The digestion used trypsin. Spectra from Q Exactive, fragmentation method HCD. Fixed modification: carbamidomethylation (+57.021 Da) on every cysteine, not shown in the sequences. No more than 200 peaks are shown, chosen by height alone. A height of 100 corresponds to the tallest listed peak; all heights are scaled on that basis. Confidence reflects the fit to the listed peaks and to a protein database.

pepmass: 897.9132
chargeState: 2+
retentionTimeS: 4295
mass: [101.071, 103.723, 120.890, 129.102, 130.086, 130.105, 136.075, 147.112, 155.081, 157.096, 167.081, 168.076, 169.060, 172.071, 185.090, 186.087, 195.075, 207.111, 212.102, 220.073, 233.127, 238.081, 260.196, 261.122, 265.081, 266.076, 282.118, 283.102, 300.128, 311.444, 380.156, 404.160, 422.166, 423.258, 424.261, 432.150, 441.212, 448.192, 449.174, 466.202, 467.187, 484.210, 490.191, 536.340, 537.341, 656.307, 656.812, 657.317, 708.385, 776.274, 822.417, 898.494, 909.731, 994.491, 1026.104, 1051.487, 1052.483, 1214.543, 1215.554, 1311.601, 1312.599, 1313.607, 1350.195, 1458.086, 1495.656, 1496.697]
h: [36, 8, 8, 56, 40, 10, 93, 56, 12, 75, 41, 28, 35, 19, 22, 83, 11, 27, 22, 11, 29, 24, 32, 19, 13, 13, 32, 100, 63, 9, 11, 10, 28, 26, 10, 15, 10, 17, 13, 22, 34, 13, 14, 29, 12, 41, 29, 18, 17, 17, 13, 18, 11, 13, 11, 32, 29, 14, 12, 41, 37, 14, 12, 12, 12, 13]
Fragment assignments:
y1 +K 147.112
y2 +L 260.196
y3 +Y 423.258
y4 +L 536.340
y6 +GD 708.385
y7 +N 822.417
y9 +GD 994.491
y10 +G 1051.487
y11 +Y 1214.543
y12 +P 1311.601
y12^2 656.307
b2 +QG 186.087
b3 +N 300.128
b5 +PS 484.210
y1-H2O 129.102
y1-NH3 130.086
b2-H2O 168.076
b2-NH3 169.060
b3-H2O 282.118
b3-NH3 283.102
b4-NH3 380.156
b5-H2O 466.202
b5-NH3 467.187
a1 101.071
PS-CO internal 157.096
PS-H2O internal 167.081
GN internal 172.071
PS internal 185.090
NP internal 212.102
PY-CO internal 233.127
PY internal 261.122
PYGGD internal 490.191
imm. Y 136.075
y1-H2O M+1 130.105
y3 M+1 424.261
y4 M+1 537.341
y12^2 M+1 656.812
y12^2 M+2 657.317
y10 M+1 1052.483
y11 M+1 1215.554
y12 M+1 1312.599
y12 M+2 1313.607
Possible identities:
1) QGNPSPYGGDNGDLYLK, probability 0.99
Mods: none
Theoretical neutral mass: 1793.8220 Da
Precursor error: -5.7 ppm
Share of listed intensity explained: 80%
Bonds covered: 12 of 16
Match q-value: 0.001
Measured neutral mass: 1793.812 Da
Stretches of unproven order: Q1-G2, P4-S5, G9-D10, G12-D13